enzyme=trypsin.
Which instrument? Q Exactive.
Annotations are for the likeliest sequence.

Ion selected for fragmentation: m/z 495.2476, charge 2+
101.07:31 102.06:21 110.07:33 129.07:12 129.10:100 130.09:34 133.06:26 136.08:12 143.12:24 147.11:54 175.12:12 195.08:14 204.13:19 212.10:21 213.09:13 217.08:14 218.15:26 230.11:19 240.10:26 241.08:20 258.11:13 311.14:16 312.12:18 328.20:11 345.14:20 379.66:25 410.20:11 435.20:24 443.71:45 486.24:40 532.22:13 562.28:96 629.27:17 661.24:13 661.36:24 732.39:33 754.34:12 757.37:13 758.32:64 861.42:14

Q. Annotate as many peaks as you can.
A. y1+ +K (147.11) | y2+ +A (218.15) | y5+ +SEQ (562.28) | y7+ +AV (732.39) | y8+ +E (861.42) | b2+ +QE (258.11) | y1-H2O+ (129.10) | y1-NH3+ (130.09) | y3-H2O+ (328.20) | b2-H2O+ (240.10) | b2-NH3+ (241.08) | b3-H2O+ (311.14) | b3-NH3+ (312.12) | b4-H2O+ (410.20) | b7-H2O+ (754.34) | a1+ (101.07) | a2+ (230.11) | prec-H2O++ (486.24) | internal SE (217.08) | internal SEQ (345.14) | immonium E (102.06)

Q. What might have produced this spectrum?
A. QEAVSEQAK (0.99)

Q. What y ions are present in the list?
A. y1, y2, y5, y7 and y8.